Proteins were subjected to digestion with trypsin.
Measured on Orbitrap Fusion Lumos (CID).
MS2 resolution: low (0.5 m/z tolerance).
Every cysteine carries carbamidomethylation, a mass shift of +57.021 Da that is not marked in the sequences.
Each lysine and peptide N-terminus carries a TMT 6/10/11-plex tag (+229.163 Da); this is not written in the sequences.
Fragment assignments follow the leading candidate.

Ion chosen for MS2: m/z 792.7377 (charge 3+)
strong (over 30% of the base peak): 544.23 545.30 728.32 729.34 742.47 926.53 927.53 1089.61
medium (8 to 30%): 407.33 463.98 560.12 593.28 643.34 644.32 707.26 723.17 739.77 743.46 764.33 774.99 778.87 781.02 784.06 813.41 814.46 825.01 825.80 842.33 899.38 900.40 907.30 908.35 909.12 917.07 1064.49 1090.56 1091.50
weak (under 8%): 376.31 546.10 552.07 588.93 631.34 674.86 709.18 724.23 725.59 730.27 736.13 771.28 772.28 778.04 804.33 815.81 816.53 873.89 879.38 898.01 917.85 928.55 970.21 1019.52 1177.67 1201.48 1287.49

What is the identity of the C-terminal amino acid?
Arginine (R).

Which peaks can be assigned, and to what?
mz,ion
544.23,y5
631.34,y6
728.32,y7
842.33,y8
899.38,y9
1287.49,y13
643.34,b4
742.47,b5
813.41,b6
407.33,b6 2+
926.53,b7
463.98,b7 2+
1089.61,b8
674.86,b11 2+
739.77,b12 2+
825.01,b14 2+
917.07,b16 2+
729.34,y7 13C
743.46,b5 13C
900.40,y9 13C
927.53,b7 13C
1090.56,b8 13C

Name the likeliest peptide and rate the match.
* SVNIVALYSDGEGNPSPSQGR	99%

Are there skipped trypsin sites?
No missed sites.

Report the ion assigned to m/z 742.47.
m/z 742.47 is b5: the first 5 residues (SVNIV), charge 1+.

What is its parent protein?
Collagen alpha-1(XII) chain (Col12a1, Q60847), residues 2003 to 2023.

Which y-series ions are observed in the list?
y5, y6, y7, y8, y9 and y13.